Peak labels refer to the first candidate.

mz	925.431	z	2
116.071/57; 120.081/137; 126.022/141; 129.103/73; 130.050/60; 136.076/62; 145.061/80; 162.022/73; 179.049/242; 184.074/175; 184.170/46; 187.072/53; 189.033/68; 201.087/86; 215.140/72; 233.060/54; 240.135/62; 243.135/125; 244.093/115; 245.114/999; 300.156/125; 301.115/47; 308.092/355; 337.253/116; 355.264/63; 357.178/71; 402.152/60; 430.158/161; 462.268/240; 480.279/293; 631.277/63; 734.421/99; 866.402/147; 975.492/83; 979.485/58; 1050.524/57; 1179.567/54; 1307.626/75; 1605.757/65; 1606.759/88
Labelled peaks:
245.11,y2+
866.40,y8+
979.49,y9+
1050.52,y10+
1179.57,y11+
1307.63,y12+
187.07,b2+
301.12,b3+
430.16,b4+
1605.76,b15+
130.05,y1-H2O+
357.18,int. NEI
136.08,imm(Y)
1606.76,b15+ isotope
ID: DANEIQEALGRSYGTPE (very strong, 99%)
Mods: none
Formula: C77H120N22O31
Calculated mass: 1848.8490 Da
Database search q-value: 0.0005
Protein match: Charged multivesicular body protein 5 (Chmp5, Q9D7S9)

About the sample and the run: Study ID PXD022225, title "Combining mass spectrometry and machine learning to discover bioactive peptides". Organism(s): Mus musculus. Experimental condition: material: liver; strain: C57BL/KS; genotype: Lepr db/+; health: lean control; time: age 15 weeks. No digest: the peptides were measured without adding a protease. Dissociation method: HCD.